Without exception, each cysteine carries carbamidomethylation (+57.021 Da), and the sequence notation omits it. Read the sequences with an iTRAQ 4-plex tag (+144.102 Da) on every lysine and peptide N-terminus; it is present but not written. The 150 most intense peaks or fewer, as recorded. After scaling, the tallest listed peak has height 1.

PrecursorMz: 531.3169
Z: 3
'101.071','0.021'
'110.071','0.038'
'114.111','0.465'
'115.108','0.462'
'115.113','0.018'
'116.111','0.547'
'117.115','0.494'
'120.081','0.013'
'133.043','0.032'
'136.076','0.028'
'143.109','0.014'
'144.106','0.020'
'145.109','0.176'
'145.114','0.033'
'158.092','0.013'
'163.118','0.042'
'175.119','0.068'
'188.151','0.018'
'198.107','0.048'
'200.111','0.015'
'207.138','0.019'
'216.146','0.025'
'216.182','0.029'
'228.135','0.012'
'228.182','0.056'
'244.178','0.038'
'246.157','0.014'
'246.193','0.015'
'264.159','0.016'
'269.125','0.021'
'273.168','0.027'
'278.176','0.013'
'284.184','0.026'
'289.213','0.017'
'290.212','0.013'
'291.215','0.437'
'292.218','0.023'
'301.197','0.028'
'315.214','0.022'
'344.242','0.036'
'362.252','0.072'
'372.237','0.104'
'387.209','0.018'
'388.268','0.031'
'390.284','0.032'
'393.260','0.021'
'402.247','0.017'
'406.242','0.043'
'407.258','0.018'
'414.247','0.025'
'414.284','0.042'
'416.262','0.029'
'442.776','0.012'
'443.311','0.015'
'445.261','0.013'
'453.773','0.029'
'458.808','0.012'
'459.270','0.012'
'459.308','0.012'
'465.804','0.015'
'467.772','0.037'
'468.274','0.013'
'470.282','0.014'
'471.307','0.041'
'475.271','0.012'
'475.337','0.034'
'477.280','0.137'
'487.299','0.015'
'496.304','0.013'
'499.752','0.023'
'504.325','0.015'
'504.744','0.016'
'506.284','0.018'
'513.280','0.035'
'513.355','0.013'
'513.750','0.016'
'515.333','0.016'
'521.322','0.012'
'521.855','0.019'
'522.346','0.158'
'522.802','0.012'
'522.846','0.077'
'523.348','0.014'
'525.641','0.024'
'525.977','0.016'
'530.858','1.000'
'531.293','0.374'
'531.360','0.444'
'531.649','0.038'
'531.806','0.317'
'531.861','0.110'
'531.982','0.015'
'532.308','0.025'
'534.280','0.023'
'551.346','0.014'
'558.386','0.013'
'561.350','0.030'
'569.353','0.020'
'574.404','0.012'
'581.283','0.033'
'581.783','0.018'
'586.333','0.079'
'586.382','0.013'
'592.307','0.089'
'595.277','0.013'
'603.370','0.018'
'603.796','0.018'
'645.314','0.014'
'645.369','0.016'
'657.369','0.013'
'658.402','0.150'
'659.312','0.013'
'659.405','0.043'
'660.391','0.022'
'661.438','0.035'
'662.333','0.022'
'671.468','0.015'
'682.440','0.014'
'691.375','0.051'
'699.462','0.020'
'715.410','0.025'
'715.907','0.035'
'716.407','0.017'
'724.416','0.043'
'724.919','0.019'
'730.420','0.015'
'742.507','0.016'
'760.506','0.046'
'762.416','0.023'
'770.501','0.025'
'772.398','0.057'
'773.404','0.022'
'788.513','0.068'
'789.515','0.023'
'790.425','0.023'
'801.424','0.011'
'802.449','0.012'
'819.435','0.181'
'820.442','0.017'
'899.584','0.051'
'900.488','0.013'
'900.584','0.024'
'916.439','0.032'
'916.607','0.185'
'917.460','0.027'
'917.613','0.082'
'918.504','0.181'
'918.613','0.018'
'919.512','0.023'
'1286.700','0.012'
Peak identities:
291.215 y1
390.284 y2
504.325 y3
561.350 y4
658.402 y5
465.804 y6^2
603.370 y8^2
660.391 y9^2
273.168 b1
387.209 b2
534.280 b3
662.333 b4
467.772 b5^2
487.299 y3-17
521.322 y7-17^2
645.314 b4-17
506.284 a3
525.641 precursor-17^3
269.125 int PGN
101.071 immonium Q
120.081 immonium F
145.109 cleaved tag
114.111 reporter
115.108 reporter
115.113 reporter
116.111 reporter
117.115 reporter
292.218 y1 M+1
468.274 b5^2 M+1
525.977 precursor-17^3 M+1
659.405 y5 M+1
What it could be:
1. QNFQKPGNVK, fairly confident
Error: +5.1 ppm | Matched intensity: 35% | Protein: MICOS complex subunit Mic26 (Apoo, Q9DCZ4) | Position in protein: 183-192 | Protein's organism: Mus musculus | Precursor neutral mass: 1590.929 Da | Order not shown by the fragments: none

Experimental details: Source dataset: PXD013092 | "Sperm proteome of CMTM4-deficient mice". Sample organism: Mus musculus. The enzyme used for digestion was trypsin. MS instrument: Q Exactive.